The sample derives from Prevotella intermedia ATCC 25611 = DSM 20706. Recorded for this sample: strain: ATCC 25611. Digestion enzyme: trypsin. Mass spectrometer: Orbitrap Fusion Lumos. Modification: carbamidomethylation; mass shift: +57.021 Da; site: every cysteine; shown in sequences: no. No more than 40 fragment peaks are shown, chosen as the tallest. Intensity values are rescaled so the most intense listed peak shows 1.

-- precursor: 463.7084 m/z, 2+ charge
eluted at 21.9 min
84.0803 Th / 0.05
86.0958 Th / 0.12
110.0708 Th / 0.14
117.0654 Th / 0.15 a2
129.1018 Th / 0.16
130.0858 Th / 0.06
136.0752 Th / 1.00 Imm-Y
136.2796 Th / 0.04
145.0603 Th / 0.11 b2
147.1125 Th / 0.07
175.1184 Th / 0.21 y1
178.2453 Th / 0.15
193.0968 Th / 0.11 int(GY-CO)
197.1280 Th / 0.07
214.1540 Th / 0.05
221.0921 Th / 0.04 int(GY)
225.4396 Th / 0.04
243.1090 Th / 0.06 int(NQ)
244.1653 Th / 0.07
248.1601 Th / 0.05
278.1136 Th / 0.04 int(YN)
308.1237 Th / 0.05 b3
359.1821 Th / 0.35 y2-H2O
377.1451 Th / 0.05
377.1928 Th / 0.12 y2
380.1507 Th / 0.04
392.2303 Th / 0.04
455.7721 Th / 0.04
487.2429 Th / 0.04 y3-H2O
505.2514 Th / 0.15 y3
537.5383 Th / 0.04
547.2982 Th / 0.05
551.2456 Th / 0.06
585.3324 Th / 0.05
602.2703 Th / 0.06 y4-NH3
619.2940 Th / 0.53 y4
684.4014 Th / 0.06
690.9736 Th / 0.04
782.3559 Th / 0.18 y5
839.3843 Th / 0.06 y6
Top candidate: SGYNQW(+15.99)R
Est. probability: 90%
Modifications: oxidation on W6 | Formula: C40H55N13O13 | Calculated monoisotopic mass: 925.4042 Da | Share of listed intensity explained: 68% | Backbone bonds with an ion: 6 of 6 | Measured neutral mass: 925.402 Da | Residues whose order the peaks leave open: none